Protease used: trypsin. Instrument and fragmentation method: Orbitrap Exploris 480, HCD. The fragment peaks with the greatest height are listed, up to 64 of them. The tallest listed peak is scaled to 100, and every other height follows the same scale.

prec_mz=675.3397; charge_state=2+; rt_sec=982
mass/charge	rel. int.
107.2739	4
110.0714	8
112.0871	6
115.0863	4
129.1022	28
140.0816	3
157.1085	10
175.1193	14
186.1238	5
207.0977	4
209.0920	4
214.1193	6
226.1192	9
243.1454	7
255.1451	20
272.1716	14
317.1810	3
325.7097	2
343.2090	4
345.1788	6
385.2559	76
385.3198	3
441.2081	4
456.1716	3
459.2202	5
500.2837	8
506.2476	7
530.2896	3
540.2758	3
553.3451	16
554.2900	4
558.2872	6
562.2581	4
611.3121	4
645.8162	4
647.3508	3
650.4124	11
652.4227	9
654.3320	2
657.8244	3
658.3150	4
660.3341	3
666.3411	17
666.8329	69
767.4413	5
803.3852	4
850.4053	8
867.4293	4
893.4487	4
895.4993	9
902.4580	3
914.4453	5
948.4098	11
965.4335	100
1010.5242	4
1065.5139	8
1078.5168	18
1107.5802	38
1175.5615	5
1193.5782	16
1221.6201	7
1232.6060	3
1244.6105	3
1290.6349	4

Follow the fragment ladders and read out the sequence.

With a charge of 2+, the precursor at m/z 675.3397 amounts to 1348.665 Da as a neutral molecule.

The y ladder begins at 19.018 (water plus a proton) and is read from the C-terminus:
y1 175.1193: +156.1015 = R
y2 272.1716: +97.0523 = P
y3 385.2559: +113.0843 = L/I
y4 500.2837: +115.0278 = D
y(n) 803.3852: +303.1015 = an unassigned stretch
y(n) 902.4580: +99.0728 = V
y(n) 1065.5139: +163.0559 = Y
y(n) 1193.5782: +128.0643 = Q
Interval from the last y ion to the full peptide (MH+): 156.09 = R

b fragments, read from the N-terminus, starting with one proton (1.007):
b(n) 850.4053: +849.3980 = an unassigned stretch
b(n) 965.4335: +115.0282 = D
b(n) 1078.5168: +113.0833 = L/I
b(n) 1175.5615: +97.0447 = P
Remaining mass between the last b ion and MH+ - H2O: 156.10 = R

From these steps alone: RQYV<gap 303.1015>DLPR. Read L as L or I.

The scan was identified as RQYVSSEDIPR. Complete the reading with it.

SSE weighs 303.107, for the gap of 303.1015.
Its calculated mass is 1348.674 Da, and the precursor gives 1348.665.

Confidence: 90%
Matched peaks: 112.0871 is imm. R-NH3; 157.1085 is y1-H2O; 175.1193 is y1; 255.1451 is y2-NH3; 272.1716 is y2; 385.2559 is y3; 500.2837 is y4; 611.3121 is y5-H2O; 666.3411 is parent-H2O^2+; 666.8329 is parent-NH3^2+; 803.3852 is y7; 850.4053 is b7; 902.4580 is y8; 948.4098 is b8-NH3; 965.4335 is b8; 1065.5139 is y9; 1078.5168 is b9; 1175.5615 is b10; 1193.5782 is y10